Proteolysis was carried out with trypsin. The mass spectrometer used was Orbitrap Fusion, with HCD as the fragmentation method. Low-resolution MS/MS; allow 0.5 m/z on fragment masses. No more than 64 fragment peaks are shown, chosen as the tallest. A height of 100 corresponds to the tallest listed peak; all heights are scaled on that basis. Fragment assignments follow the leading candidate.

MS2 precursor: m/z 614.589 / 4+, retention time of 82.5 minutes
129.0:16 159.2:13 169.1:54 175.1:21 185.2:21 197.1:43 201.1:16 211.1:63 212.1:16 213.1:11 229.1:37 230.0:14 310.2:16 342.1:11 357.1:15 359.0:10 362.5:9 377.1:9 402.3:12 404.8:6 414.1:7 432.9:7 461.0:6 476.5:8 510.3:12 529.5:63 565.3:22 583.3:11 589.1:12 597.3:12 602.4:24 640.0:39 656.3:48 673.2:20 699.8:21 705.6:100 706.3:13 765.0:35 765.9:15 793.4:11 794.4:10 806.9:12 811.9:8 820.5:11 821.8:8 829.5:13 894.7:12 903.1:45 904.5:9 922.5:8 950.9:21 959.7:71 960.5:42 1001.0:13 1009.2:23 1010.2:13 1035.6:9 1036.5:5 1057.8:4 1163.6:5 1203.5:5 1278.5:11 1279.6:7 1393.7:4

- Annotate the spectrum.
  {"y1+": 175.1, "a2+": 201.1, "b2-H2O+": 211.1, "b2+": 229.1, "b3+": 342.1, "y3+": 402.3, "a5+ or y12+++": 510.3, "y4+": 565.3, "b10++": 589.1, "y14+++": 602.4, "y10++": 640.0, "y16+++": 673.2, "y17+++": 705.6, "y12++": 765.0, "y6+": 793.4, "y13-H2O++": 820.5, "y13++": 829.5, "y14++": 903.1, "y7-NH3+": 904.5, "y15++": 959.7, "y16++": 1009.2, "y8+": 1035.6, "y8+ isotope": 1036.5, "y17++": 1057.8, "y10+": 1278.5, "y10+ isotope": 1279.6}

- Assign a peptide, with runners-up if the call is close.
  [Acetyl]-SVLPVLFEHIDKNQDLYVKR
Confidence: very strong

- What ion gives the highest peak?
  Assignment for m/z 705.6: y17+++, i.e. the last 17 residues (PVLFEHIDKNQDLYVKR), charge 3+.